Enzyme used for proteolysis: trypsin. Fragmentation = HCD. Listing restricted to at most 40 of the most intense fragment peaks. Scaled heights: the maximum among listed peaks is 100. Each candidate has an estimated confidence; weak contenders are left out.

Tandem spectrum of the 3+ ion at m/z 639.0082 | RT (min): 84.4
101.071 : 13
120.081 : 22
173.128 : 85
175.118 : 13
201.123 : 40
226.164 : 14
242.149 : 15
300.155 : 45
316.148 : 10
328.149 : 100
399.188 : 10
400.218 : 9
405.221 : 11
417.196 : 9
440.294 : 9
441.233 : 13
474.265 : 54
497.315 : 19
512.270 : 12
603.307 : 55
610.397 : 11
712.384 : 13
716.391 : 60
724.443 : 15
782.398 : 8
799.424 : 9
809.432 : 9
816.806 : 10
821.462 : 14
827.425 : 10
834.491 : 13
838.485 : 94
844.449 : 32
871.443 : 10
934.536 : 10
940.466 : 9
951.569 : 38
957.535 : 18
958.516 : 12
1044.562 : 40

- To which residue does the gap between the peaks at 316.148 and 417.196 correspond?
  Observed 101.048, residue mass 101.048, matched to threonine (T).

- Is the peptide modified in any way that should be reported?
  No, there is none to report.

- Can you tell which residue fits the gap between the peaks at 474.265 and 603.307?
  They sit 129.042 apart, and that matches glutamate (E) (residue mass 129.043).

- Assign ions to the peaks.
  175.118 (y1 +R), 474.265 (y4 +GLE), 603.307 (y5 +E), 716.391 (y6 +L), 844.449 (y7 +Q), 957.535 (y8 +L), 1044.562 (y9 +S), 201.123 (b2 +SL), 316.148 (b3 +D), 417.196 (b4 +T), 871.443 (b8), 400.218 (y3-NH3), 827.425 (y7-NH3), 399.188 (b4-H2O), 512.270 (b5-H2O), 940.466 (b9-H2O), 173.128 (a2), 242.149 (int LQ), 300.155 (int LEG), 101.071 (Q immonium)

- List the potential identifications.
  SLDTLQNVSLQLEGLER
Certainty: secure
Could also be: none